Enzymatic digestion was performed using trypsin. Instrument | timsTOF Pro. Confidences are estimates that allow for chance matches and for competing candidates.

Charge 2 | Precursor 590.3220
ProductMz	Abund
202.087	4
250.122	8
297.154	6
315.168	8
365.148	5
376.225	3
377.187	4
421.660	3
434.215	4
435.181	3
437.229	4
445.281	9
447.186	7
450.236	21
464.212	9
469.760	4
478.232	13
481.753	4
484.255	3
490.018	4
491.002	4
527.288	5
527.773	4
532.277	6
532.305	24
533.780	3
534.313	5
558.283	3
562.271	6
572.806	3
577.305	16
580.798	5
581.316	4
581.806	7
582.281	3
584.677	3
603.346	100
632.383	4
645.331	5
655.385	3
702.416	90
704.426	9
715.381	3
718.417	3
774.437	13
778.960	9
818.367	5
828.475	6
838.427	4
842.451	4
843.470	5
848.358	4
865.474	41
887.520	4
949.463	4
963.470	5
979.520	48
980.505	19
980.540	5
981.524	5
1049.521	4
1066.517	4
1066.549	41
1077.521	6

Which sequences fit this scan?
ISNYVASLANK, probability 0.99

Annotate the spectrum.
445.281 (y4) | 532.305 (y5) | 603.346 (y6) | 702.416 (y7) | 865.474 (y8) | 979.520 (y9) | 1066.549 (y10) | 533.780 (y10 2+) | 315.168 (b3) | 478.232 (b4) | 577.305 (b5) | 481.753 (y9-NH3 2+) | 1049.521 (y10-NH3) | 297.154 (b3-H2O) | 450.236 (a4) | 581.316 (p-H2O 2+) | 581.806 (p-NH3 2+) | 365.148 (int. SNY) | 464.212 (int. SNYV)

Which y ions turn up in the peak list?
y4, y5, y6, y7, y8, y9 and y10.